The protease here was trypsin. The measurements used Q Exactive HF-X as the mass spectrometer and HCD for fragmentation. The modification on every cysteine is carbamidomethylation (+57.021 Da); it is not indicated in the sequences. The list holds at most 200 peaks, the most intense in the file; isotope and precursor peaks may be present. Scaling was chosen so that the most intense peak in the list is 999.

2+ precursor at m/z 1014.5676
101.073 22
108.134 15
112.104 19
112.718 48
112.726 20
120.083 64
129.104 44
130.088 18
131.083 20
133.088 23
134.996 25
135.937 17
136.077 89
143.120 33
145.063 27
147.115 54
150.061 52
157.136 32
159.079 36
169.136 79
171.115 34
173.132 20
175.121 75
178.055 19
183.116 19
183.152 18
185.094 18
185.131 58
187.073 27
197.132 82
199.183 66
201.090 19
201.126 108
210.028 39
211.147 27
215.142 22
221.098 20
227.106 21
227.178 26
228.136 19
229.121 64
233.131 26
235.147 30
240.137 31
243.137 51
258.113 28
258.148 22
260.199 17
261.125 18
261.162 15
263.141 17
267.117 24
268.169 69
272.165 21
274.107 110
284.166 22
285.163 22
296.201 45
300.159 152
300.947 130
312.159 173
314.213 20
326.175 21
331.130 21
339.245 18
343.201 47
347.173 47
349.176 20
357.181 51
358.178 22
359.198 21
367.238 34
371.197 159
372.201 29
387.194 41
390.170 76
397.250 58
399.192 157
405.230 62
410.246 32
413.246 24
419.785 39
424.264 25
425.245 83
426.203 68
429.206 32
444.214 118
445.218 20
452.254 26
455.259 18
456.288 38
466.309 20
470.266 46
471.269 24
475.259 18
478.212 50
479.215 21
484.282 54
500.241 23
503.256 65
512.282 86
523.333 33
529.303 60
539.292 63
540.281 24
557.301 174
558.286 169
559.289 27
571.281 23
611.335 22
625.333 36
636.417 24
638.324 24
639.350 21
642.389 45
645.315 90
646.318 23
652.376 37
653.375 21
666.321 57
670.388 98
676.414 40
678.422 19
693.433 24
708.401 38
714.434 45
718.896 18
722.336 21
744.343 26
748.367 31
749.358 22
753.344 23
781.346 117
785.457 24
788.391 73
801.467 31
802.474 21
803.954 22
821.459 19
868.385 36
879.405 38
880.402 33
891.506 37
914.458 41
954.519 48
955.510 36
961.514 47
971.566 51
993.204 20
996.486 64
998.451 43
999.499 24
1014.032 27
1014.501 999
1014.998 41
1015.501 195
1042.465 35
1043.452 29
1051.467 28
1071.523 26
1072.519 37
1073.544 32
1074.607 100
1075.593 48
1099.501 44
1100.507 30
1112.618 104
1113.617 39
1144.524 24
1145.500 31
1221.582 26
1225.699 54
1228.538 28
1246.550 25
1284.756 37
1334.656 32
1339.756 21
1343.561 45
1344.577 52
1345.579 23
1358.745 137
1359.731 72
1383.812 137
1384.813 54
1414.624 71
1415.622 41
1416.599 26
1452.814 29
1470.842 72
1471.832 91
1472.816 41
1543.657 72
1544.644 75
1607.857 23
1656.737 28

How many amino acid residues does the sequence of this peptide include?
Its length is 20 residues.

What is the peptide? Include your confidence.
SGELGILPGHIPLVSPVDID 0.99

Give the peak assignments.
557.301 b6, 312.159 internal PVD, 558.286 y5, 399.192 internal SPVD, 300.159 internal GEL, 1383.812 b14, 1358.745 y13, 444.214 b5, 274.107 b3, 1074.607 b11, 670.388 b7, 1471.832 y14, 645.315 y6, 425.245 internal PVDI, 1470.842 b15, 268.169 internal LPG, 426.203 b5-18, 229.121 y2-18, 539.292 b6-18, 405.230 internal LPGH, 529.303 a6, 397.250 internal PLVS, 1384.813 b14 13C, 357.181 internal GELG, 954.519 y9, 961.514 b10, 642.389 a7, 387.194 b4, 1284.756 b13, 891.506 b18^2+, 652.376 b7-18, 1452.814 b15-18, 559.289 y5 13C, 145.063 b2, 413.246 internal ELGI, 540.281 y5-18, 646.318 y6 13C, 284.166 internal VSP, 359.198 a4, 653.375 b7-18 13C, 445.218 b5 13C, 821.459 y16^2+

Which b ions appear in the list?
b2, b3, b4, b5, b6, b7, b10, b11, b13, b14, b15 and b18.

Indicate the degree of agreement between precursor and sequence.
With a calculated m/z of 1014.5542, the error comes to +13.2 ppm.